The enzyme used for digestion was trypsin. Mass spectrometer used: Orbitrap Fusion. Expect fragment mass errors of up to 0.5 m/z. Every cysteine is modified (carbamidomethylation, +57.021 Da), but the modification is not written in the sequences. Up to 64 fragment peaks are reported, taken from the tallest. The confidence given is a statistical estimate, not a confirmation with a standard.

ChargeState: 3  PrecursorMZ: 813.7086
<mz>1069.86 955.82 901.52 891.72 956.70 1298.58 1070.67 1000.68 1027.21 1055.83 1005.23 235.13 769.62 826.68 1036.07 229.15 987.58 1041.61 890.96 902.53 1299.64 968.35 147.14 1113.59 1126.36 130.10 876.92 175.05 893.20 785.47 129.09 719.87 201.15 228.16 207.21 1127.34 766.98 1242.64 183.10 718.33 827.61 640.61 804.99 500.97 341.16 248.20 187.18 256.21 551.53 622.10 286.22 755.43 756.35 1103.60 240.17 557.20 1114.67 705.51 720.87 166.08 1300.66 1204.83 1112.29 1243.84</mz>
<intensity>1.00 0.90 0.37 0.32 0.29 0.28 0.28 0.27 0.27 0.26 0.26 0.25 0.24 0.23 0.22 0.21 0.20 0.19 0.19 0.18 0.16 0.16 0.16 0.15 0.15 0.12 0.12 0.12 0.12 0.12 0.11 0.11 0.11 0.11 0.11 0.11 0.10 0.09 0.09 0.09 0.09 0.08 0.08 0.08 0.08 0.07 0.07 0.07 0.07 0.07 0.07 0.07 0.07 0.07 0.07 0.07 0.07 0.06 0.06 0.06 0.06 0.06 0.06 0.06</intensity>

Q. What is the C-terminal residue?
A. The residue is arginine (R).

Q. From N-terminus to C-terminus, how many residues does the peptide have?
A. The peptide has 21 residues.

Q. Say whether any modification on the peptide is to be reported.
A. No, nothing to report.

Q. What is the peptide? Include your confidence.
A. LDGTSFATNPHPVDSDWHTWR (prob. 99%)

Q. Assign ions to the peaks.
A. y1 = 175.05 | a2 = 201.15 | b2 = 229.15 | b3 = 286.22 | y12^2+ = 766.98 | y5 = 785.47 | y7 = 987.58 | y17^2+ = 1027.21 | y10 = 1298.58 | y10 isotope = 1299.64

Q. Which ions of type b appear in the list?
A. b2 and b3.